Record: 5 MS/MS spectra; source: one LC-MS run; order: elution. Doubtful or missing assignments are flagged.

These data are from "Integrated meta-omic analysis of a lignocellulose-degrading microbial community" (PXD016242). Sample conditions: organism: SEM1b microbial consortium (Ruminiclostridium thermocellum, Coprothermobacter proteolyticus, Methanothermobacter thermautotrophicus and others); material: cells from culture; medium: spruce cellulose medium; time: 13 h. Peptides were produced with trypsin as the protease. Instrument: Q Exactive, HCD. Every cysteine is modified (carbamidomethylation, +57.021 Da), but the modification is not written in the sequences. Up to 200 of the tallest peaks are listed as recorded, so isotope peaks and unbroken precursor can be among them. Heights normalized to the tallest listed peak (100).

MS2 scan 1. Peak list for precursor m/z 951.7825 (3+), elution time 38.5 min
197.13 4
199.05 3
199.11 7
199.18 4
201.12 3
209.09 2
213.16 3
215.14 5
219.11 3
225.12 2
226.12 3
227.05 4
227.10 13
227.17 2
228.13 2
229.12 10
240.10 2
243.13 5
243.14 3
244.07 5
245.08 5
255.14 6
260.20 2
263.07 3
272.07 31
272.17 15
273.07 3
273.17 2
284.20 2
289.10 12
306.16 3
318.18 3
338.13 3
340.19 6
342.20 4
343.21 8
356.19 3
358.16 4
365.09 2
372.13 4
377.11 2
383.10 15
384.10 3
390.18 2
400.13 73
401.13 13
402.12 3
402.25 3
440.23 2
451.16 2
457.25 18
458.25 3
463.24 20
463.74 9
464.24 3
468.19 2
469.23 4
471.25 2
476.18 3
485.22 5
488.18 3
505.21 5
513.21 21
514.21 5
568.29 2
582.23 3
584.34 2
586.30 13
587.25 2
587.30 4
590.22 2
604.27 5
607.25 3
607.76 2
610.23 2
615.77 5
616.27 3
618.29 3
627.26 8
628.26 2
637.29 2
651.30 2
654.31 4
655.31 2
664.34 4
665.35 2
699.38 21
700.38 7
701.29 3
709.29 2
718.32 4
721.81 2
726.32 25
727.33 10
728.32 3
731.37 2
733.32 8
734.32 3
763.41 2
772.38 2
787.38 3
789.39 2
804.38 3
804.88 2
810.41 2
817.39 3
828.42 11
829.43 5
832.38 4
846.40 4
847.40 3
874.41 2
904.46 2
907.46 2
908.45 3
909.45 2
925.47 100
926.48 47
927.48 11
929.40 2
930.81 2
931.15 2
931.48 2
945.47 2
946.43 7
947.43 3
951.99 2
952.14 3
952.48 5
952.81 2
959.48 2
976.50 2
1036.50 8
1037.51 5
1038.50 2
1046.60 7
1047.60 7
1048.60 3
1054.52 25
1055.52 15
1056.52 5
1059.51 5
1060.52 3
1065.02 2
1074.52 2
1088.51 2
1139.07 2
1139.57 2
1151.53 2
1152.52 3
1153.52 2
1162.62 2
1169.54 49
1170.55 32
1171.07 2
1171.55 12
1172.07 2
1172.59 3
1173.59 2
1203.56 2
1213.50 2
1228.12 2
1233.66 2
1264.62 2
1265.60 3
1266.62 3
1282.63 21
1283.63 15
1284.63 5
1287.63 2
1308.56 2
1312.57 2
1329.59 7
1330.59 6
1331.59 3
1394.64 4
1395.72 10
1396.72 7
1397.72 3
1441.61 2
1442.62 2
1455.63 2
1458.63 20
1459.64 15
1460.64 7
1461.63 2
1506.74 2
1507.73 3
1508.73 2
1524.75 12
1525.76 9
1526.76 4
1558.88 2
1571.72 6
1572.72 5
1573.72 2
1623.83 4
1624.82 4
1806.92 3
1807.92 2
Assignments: 272.17 y(2); 343.21 y(3); 457.25 y(4); 586.30 y(5); 699.38 y(6); 828.42 y(7); 925.47 y(8); 463.24 y(8)^2+; 1054.52 y(9); 1169.54 y(10); 1282.63 y(11); 1395.72 y(12); 1524.75 y(13); 1623.83 y(14); 1171.07 y(20)^2+; 289.10 b(2); 400.13 b(3); 513.21 b(4); 627.26 b(5); 726.32 b(6); 615.77 b(10)^2+; 1329.59 b(11); 1458.63 b(12); 1571.72 b(13); 255.14 y(2)-NH3; 440.23 y(4)-NH3; 568.29 y(5)-H2O; 810.41 y(7)-H2O; 907.46 y(8)-H2O; 908.45 y(8)-NH3; 1036.50 y(9)-H2O; 1151.53 y(10)-H2O; 1152.52 y(10)-NH3; 1264.62 y(11)-H2O; 1265.60 y(11)-NH3; 1506.74 y(13)-H2O; 1507.73 y(13)-NH3; 1139.07 y(20)-CH4SO^2+; 272.07 b(2)-NH3; 383.10 b(3)-NH3; 610.23 b(5)-NH3; 709.29 b(6)-NH3; 1213.50 b(10)-NH3; 607.25 b(10)-NH3^2+; 1312.57 b(11)-NH3; 1394.64 b(12)-CH4SO; 1441.61 b(12)-NH3; 372.13 a(3); 485.22 a(4); 197.13 int Q(-17.03)L-CO; 199.11 int EP-CO; 199.18 int II-CO; 201.12 int VE-CO; 209.09 int EP-H2O; 215.14 int EI-CO; 225.12 int Q(-17.03)L; 227.10 int EP; 227.17 int II; 228.13 int LN; 229.12 int VE; 240.10 int QQ(-17.03); 243.13 int EI; 243.14 int NK; 245.08 int DE; 263.07 int DM(+15.99); 340.19 int PEL; 342.20 int VEI; 358.16 int IDE; 377.11 int DM(+15.99)N; 390.18 int M(+15.99)NK; 469.23 int EPEL; 476.18 int NVDM(+15.99); 505.21 int DM(+15.99)NK; 654.31 int PELENA; 273.07 b(2)-NH3 M+1; 273.17 y(2) M+1; 384.10 b(3)-NH3 M+1; 401.13 b(3) M+1; 458.25 y(4) M+1; 463.74 y(8)^2+ M+1; 464.24 y(8)^2+ M+2; 514.21 b(4) M+1; 587.30 y(5) M+1; 607.76 b(10)-NH3^2+ M+1; 616.27 b(10)^2+ M+1; 628.26 b(5) M+1; 655.31 int PELENA M+1; 700.38 y(6) M+1; 727.33 b(6) M+1; 728.32 b(6) M+2; 829.43 y(7) M+1; 909.45 y(8)-NH3 M+1; 926.48 y(8) M+1; 927.48 y(8) M+2; 1037.51 y(9)-H2O M+1; 1055.52 y(9) M+1; 1056.52 y(9) M+2; 1139.57 y(20)-CH4SO^2+ M+1; 1153.52 y(10)-NH3 M+1; 1170.55 y(10) M+1; 1171.55 y(10) M+2; 1283.63 y(11) M+1; 1284.63 y(11) M+2; 1330.59 b(11) M+1; 1331.59 b(11) M+2; 1396.72 y(12) M+1; 1397.72 y(12) M+2; 1442.62 b(12)-NH3 M+1; 1459.64 b(12) M+1; 1460.64 b(12) M+2; 1461.63 b(12) M+3; 1508.73 y(13)-NH3 M+1; 1525.76 y(13) M+1; 1526.76 y(13) M+2; 1572.72 b(13) M+1; 1573.72 b(13) M+2; 1624.82 y(14) M+1
Shortlist:
1) CQQ(-17.03)LNVDM(+15.99)NKVEIIDEPELENAPR (65%)
2) CQ(-17.03)QLNVDM(+15.99)NKVEIIDEPELENAPR (10%)

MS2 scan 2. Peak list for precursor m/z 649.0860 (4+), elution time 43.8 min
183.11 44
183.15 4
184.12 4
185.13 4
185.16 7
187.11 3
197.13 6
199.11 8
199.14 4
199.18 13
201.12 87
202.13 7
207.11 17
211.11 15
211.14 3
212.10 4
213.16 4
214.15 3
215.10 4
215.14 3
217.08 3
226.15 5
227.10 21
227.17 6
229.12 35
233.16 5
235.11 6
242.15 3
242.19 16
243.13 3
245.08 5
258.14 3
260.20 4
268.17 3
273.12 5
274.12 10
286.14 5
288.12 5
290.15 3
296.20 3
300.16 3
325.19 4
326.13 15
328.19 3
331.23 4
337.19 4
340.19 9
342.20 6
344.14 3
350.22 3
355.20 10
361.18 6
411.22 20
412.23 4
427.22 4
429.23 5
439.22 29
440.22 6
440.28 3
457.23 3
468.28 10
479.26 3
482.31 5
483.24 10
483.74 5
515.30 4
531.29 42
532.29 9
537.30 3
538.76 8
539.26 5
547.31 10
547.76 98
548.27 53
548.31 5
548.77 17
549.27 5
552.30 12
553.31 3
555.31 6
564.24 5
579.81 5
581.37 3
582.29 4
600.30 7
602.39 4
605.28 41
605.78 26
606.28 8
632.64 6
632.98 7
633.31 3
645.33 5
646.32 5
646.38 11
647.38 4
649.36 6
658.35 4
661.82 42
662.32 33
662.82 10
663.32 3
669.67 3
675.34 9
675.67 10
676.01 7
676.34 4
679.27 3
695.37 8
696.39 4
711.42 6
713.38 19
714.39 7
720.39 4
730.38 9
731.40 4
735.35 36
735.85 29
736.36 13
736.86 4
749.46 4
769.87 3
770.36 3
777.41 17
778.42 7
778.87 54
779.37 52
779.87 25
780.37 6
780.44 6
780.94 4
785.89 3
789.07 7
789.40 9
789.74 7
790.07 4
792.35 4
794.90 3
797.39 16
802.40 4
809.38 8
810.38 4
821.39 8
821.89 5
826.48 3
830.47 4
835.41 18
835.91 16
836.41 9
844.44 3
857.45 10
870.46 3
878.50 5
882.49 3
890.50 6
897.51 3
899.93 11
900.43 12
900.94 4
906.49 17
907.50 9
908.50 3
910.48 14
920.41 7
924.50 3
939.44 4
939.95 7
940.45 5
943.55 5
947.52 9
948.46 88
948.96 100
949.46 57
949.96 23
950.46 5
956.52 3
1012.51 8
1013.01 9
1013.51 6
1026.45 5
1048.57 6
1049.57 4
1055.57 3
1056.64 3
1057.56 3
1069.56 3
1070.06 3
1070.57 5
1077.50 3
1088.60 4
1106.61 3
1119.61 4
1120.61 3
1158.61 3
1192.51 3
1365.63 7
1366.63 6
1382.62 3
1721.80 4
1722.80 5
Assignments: 290.15 y(2); 361.18 y(3); 531.29 y(5); 646.32 y(6); 809.38 y(7); 483.24 y(8)^2+; 547.76 y(9)^2+; 605.28 y(10)^2+; 661.82 y(11)^2+; 735.35 y(12)^2+; 778.87 y(13)^2+; 835.41 y(14)^2+; 899.93 y(15)^2+; 948.46 y(16)^2+; 632.64 y(16)^3+; 1012.51 y(17)^2+; 675.34 y(17)^3+; 789.07 y(20)^3+; 229.12 b(2); 344.14 b(3); 457.23 b(4); 924.50 b(8); 273.12 y(2)-NH3; 792.35 y(7)-NH3; 1077.50 y(9)-NH3; 538.76 y(9)-H2O^2+; 1192.51 y(10)-NH3; 769.87 y(13)-H2O^2+; 770.36 y(13)-NH3^2+; 939.95 y(16)-NH3^2+; 211.11 b(2)-H2O; 326.13 b(3)-H2O; 439.22 b(4)-H2O; 552.30 b(5)-H2O; 906.49 b(8)-H2O; 1106.61 b(10)-H2O; 201.12 a(2); 185.13 int IA; 187.11 int VD-CO; 199.11 int PE-CO; 199.18 int LL-CO; 207.11 int SF-CO; 215.10 int VD; 215.14 int EI-CO; 217.08 int DE-CO; 226.15 int KP; 227.10 int PE; 227.17 int LL; 235.11 int SF; 242.15 int GIA; 242.19 int LK; 243.13 int EI; 245.08 int DE; 286.14 int DGI; 300.16 int IAD; 328.19 int VDL; 337.19 int KPE-H2O; 340.19 int PEI; 342.20 int DLL; 355.20 int KPE; 427.22 int PEIS; 468.28 int LKPE; 564.24 int DERY; 202.13 a(2) M+1; 440.22 b(4)-H2O M+1; 483.74 y(8)^2+ M+1; 532.29 y(5) M+1; 539.26 y(9)-H2O^2+ M+1; 548.27 y(9)^2+ M+1; 548.77 y(9)^2+ M+2; 549.27 y(9)^2+ M+3; 553.31 b(5)-H2O M+1; 605.78 y(10)^2+ M+1; 606.28 y(10)^2+ M+2; 632.98 y(16)^3+ M+1; 633.31 y(16)^3+ M+2; 662.32 y(11)^2+ M+1; 662.82 y(11)^2+ M+2; 663.32 y(11)^2+ M+3; 675.67 y(17)^3+ M+1; 676.01 y(17)^3+ M+2; 676.34 y(17)^3+ M+3; 735.85 y(12)^2+ M+1; 736.36 y(12)^2+ M+2; 736.86 y(12)^2+ M+3; 779.37 y(13)^2+ M+1; 779.87 y(13)^2+ M+2; 780.37 y(13)^2+ M+3; 789.40 y(20)^3+ M+1; 789.74 y(20)^3+ M+2; 790.07 y(20)^3+ M+3; 810.38 y(7) M+1; 835.91 y(14)^2+ M+1; 836.41 y(14)^2+ M+2; 900.43 y(15)^2+ M+1; 900.94 y(15)^2+ M+2; 907.50 b(8)-H2O M+1; 908.50 b(8)-H2O M+2; 940.45 y(16)-NH3^2+ M+1; 948.96 y(16)^2+ M+1; 949.46 y(16)^2+ M+2; 949.96 y(16)^2+ M+3; 1013.01 y(17)^2+ M+1; 1013.51 y(17)^2+ M+2
Shortlist:
1) EVDLLKPEISFLDERYDGIADR (99%)
PTMs: none
Chemical formula: C115H181N29O39
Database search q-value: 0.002

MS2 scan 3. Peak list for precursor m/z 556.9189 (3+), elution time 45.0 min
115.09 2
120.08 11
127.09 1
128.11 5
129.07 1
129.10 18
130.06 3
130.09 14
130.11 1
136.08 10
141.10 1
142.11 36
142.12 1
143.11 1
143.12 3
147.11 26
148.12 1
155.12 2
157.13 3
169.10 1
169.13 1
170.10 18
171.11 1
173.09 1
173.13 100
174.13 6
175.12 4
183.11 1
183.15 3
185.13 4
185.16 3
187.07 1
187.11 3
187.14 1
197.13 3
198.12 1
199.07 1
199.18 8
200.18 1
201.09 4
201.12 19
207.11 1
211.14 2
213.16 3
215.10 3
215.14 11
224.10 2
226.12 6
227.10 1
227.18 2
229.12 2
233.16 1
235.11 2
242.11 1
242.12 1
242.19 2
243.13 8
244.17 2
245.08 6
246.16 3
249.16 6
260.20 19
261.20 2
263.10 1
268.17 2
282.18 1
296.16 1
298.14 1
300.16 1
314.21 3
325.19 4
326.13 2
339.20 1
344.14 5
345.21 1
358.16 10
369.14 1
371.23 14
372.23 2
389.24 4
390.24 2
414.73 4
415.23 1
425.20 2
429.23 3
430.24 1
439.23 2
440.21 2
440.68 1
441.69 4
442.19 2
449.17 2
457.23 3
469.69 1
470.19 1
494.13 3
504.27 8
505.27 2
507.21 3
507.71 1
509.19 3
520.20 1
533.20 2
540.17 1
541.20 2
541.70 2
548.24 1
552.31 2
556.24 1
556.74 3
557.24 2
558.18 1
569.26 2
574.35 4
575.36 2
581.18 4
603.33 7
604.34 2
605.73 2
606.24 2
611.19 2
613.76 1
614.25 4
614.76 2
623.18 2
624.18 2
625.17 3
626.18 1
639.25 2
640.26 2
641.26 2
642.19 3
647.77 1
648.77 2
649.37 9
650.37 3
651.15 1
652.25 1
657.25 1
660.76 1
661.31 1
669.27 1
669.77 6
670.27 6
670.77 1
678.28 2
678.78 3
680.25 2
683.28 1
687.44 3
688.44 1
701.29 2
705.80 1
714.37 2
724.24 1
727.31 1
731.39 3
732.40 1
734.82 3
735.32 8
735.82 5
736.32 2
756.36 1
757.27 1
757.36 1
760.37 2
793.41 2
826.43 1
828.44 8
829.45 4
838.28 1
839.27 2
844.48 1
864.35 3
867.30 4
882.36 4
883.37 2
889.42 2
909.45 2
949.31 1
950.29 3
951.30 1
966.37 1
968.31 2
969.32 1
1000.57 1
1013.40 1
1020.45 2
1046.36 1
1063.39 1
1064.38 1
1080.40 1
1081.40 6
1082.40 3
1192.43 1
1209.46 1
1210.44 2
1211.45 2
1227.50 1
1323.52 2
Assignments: 147.11 y(1); 260.20 y(2); 389.24 y(3); 504.27 y(4); 603.33 y(5); 731.39 y(6); 828.44 y(7); 414.73 y(7)^2+; 678.28 y(11)^2+; 734.82 y(12)^2+; 201.12 b(2); 314.21 b(3); 611.19 b(5); 129.10 y(1)-H2O; 130.09 y(1)-NH3; 242.19 y(2)-H2O; 371.23 y(3)-H2O; 714.37 y(6)-NH3; 1209.46 y(10)-NH3; 669.27 y(11)-H2O^2+; 183.11 b(2)-H2O; 173.13 a(2); 187.11 int VD-CO; 198.12 int PQ-CO; 199.18 int LI-CO; 215.10 int VD; 215.14 int IE-CO; 226.12 int PQ; 227.18 int LI; 243.13 int IE; 245.08 int DE; 325.19 int PQV; 326.13 int VDE-H2O; 344.14 int VDE; 358.16 int DEL; 440.21 int PQVD; 457.23 int VDEL; 569.26 int PQVDE; 130.11 y(1)-H2O M+1; 148.12 y(1) M+1; 174.13 a(2) M+1; 200.18 int LI-CO M+1; 261.20 y(2) M+1; 372.23 y(3)-H2O M+1; 415.23 y(7)^2+ M+1; 505.27 y(4) M+1; 604.34 y(5) M+1; 732.40 y(6) M+1; 829.45 y(7) M+1
Shortlist:
1) SLIEDVMPQVDELK with an iron(III) ion in place of three protons (+52.911 Da); the site is not settled (90%)

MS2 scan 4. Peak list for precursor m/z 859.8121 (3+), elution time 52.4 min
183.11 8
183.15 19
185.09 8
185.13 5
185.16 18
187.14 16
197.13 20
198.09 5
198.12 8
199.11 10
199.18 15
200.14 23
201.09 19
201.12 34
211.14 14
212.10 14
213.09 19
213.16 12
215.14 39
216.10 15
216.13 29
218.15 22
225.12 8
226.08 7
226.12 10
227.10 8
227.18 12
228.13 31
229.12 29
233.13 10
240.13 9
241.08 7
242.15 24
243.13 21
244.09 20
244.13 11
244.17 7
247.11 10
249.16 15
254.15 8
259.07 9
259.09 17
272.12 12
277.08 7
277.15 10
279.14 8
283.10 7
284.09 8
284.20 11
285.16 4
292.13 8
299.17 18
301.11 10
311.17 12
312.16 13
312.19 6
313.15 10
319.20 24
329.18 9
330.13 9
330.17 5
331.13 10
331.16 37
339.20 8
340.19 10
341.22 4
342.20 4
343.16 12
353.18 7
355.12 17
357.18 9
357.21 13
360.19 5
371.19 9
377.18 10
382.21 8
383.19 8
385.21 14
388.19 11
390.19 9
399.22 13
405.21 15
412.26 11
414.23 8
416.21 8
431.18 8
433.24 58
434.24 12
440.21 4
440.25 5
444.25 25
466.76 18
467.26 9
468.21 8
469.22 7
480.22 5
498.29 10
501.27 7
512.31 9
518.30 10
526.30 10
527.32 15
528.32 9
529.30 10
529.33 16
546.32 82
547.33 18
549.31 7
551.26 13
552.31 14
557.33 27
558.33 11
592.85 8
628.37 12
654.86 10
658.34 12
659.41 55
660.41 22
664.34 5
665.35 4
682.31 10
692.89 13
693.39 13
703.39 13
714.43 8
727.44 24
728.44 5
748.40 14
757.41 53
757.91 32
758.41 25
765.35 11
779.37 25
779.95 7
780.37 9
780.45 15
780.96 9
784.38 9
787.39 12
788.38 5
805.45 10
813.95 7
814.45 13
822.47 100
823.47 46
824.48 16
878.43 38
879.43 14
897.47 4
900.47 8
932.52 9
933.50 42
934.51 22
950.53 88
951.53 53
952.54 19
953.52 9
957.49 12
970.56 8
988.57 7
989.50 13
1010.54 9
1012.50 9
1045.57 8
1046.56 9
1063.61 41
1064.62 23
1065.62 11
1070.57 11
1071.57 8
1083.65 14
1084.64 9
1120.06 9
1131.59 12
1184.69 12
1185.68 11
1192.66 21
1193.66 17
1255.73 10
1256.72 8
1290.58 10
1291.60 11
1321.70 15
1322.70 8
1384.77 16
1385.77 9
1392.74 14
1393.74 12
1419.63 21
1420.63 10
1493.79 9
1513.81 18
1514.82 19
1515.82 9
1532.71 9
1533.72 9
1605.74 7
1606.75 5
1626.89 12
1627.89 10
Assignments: 218.15 y(2); 319.20 y(3); 433.24 y(4); 546.32 y(5); 659.41 y(6); 822.47 y(7); 950.53 y(8); 1063.61 y(9); 1192.66 y(10); 1321.70 y(11); 1392.74 y(12); 1493.79 y(13); 1010.54 y(18)^2+; 216.13 b(2); 331.16 b(3); 444.25 b(4); 557.33 b(5); 727.44 b(7); 970.56 b(9); 1083.65 b(10); 1184.69 b(11); 592.85 b(11)^2+; 1255.73 b(12); 628.37 b(12)^2+; 1384.77 b(13); 692.89 b(13)^2+; 1513.81 b(14); 757.41 b(14)^2+; 1626.89 b(15); 813.95 b(15)^2+; 200.14 y(2)-H2O; 201.12 y(2)-NH3; 416.21 y(4)-NH3; 529.30 y(5)-NH3; 805.45 y(7)-NH3; 932.52 y(8)-H2O; 933.50 y(8)-NH3; 466.76 y(8)-H2O^2+; 198.12 b(2)-H2O; 199.11 b(2)-NH3; 313.15 b(3)-H2O; 748.40 b(14)-H2O^2+; 529.33 a(5); 187.14 int LT-CO; 197.13 int LT-H2O; 198.09 int NT-H2O; 199.18 int LL-CO; 201.09 int AE; 215.14 int LT; 216.10 int NT; 225.12 int EI-H2O; 227.18 int LL; 228.13 int LN; 229.12 int DL; 241.08 int EE-H2O; 242.15 int IQ; 243.13 int EI; 244.13 int KD; 249.16 int YI-CO; 259.09 int EE; 277.15 int YI; 284.20 int LLG; 292.13 int QY; 311.17 int LNT-H2O; 312.16 int DLT-H2O; 329.18 int LNT; 330.13 int AEE; 330.17 int DLT; 341.22 int ILN; 342.20 int DLL; 353.18 int EIQ-H2O; 357.21 int KDL; 371.19 int EIQ; 399.22 int DLLG; 405.21 int IQY; 414.23 int GLKD; 431.18 int TAEE; 518.30 int IQYI; 434.24 y(4) M+1; 467.26 y(8)-H2O^2+ M+1; 547.33 y(5) M+1; 558.33 b(5) M+1; 660.41 y(6) M+1; 693.39 b(13)^2+ M+1; 728.44 b(7) M+1; 757.91 b(14)^2+ M+1; 758.41 b(14)^2+ M+2; 814.45 b(15)^2+ M+1; 823.47 y(7) M+1; 824.48 y(7) M+2; 934.51 y(8)-NH3 M+1; 951.53 y(8) M+1; 952.54 y(8) M+2; 1064.62 y(9) M+1; 1065.62 y(9) M+2; 1084.64 b(10) M+1; 1185.68 b(11) M+1; 1193.66 y(10) M+1; 1256.72 b(12) M+1; 1322.70 y(11) M+1; 1385.77 b(13) M+1; 1393.74 y(12) M+1; 1514.82 b(14) M+1; 1515.82 b(14) M+2; 1627.89 b(15) M+1
Shortlist:
1) SKDLLGLKDLTAEEIQYILNTAK selected as M+1 (99%)
PTMs: none
Chemical formula: C115H194N28O38
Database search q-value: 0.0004

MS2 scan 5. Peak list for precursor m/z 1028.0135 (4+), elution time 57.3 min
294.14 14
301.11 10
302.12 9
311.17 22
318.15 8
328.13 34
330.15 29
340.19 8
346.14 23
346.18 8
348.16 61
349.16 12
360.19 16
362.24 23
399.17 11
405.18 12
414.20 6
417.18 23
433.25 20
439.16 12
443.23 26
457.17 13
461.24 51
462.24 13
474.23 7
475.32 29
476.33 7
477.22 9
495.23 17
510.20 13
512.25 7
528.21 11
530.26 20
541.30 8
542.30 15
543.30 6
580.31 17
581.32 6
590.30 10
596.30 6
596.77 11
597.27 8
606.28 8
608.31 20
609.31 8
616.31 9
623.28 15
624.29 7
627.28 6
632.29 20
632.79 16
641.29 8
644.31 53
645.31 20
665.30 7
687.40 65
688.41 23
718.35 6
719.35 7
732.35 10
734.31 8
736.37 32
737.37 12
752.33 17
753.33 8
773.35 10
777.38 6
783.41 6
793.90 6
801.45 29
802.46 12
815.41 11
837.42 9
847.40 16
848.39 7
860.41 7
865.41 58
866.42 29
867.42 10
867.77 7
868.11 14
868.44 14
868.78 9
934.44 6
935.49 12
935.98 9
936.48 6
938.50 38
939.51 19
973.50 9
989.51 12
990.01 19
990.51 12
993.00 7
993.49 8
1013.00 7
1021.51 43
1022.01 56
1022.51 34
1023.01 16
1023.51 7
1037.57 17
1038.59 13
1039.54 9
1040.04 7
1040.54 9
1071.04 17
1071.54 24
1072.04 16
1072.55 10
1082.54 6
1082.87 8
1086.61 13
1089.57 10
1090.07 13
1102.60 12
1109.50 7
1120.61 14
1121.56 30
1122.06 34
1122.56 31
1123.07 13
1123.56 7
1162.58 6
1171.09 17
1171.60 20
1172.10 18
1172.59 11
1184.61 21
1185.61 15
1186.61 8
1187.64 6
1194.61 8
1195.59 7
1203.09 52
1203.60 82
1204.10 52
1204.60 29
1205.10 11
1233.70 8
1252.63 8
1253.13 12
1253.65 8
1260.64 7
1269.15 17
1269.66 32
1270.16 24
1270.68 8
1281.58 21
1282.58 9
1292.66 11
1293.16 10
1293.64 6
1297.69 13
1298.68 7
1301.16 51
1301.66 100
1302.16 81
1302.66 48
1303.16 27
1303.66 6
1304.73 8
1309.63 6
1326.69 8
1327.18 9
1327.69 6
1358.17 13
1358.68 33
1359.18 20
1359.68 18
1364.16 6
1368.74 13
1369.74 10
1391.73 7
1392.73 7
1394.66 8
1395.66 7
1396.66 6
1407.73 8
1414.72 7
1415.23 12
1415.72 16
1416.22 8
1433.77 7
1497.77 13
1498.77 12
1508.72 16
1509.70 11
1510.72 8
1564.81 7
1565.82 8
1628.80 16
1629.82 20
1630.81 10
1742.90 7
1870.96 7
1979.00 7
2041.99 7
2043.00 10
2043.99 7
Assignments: 362.24 y(3); 475.32 y(4); 687.40 y(6); 801.45 y(7); 938.50 y(8); 1037.57 y(9); 1184.61 y(10); 1297.69 y(11); 1368.74 y(12); 1497.77 y(13); 1628.80 y(14); 993.00 y(17)^2+; 2041.99 y(18); 1021.51 y(18)^2+; 1071.04 y(19)^2+; 1121.56 y(20)^2+; 1203.09 y(21)^2+; 1252.63 y(22)^2+; 1301.16 y(23)^2+; 867.77 y(23)^3+; 1358.17 y(24)^2+; 1414.72 y(25)^2+; 1162.58 y(31)^3+; 1109.50 b(9); 1281.58 b(11); 1394.66 b(12); 1508.72 b(13); 461.24 y(8)-NH3^2+; 1120.61 y(10)-CH4SO; 1304.73 y(12)-CH4SO; 1433.77 y(13)-CH4SO; 1564.81 y(14)-CH4SO; 989.51 y(18)-CH4SO^2+; 1013.00 y(18)-NH3^2+; 1089.57 y(20)-CH4SO^2+; 1171.09 y(21)-CH4SO^2+; 1269.15 y(23)-CH4SO^2+; 346.14 b(3)-H2O; 301.11 int GDQ; 311.17 int NPV; 330.15 int PMT; 349.16 int HNP; 360.19 int PVY; 405.18 int FQE; 414.20 int GDQI; 474.23 int NPVY; 541.30 int PDISK; 476.33 y(4) M+1; 688.41 y(6) M+1; 802.46 y(7) M+1; 868.11 y(23)^3+ M+1; 868.44 y(23)^3+ M+2; 868.78 y(23)^3+ M+3; 939.51 y(8) M+1; 990.01 y(18)-CH4SO^2+ M+1; 990.51 y(18)-CH4SO^2+ M+2; 993.49 y(17)^2+ M+1; 1022.01 y(18)^2+ M+1; 1022.51 y(18)^2+ M+2; 1023.01 y(18)^2+ M+3; 1071.54 y(19)^2+ M+1; 1072.04 y(19)^2+ M+2; 1072.55 y(19)^2+ M+3; 1090.07 y(20)-CH4SO^2+ M+1; 1122.06 y(20)^2+ M+1; 1122.56 y(20)^2+ M+2; 1123.07 y(20)^2+ M+3; 1171.60 y(21)-CH4SO^2+ M+1; 1172.10 y(21)-CH4SO^2+ M+2; 1172.59 y(21)-CH4SO^2+ M+3; 1185.61 y(10) M+1; 1186.61 y(10) M+2; 1203.60 y(21)^2+ M+1; 1204.10 y(21)^2+ M+2; 1204.60 y(21)^2+ M+3; 1253.13 y(22)^2+ M+1; 1269.66 y(23)-CH4SO^2+ M+1; 1270.16 y(23)-CH4SO^2+ M+2; 1282.58 b(11) M+1; 1301.66 y(23)^2+ M+1; 1302.16 y(23)^2+ M+2; 1302.66 y(23)^2+ M+3; 1358.68 y(24)^2+ M+1; 1359.18 y(24)^2+ M+2; 1359.68 y(24)^2+ M+3; 1369.74 y(12) M+1; 1395.66 b(12) M+1; 1396.66 b(12) M+2; 1415.23 y(25)^2+ M+1; 1415.72 y(25)^2+ M+2; 1416.22 y(25)^2+ M+3; 1498.77 y(13) M+1; 1565.82 y(14)-CH4SO M+1; 1629.82 y(14) M+1; 1630.81 y(14) M+2; 2043.00 y(18) M+1; 2043.99 y(18) M+2
Shortlist:
1) ISM(+31.99)IFQEPMTALNPVYTVGDQIMEAIM(+15.99)VHNPDISKK (75%)
2) ISMIFQEPM(+31.99)TALNPVYTVGDQIMEAIM(+15.99)VHNPDISKK (10%)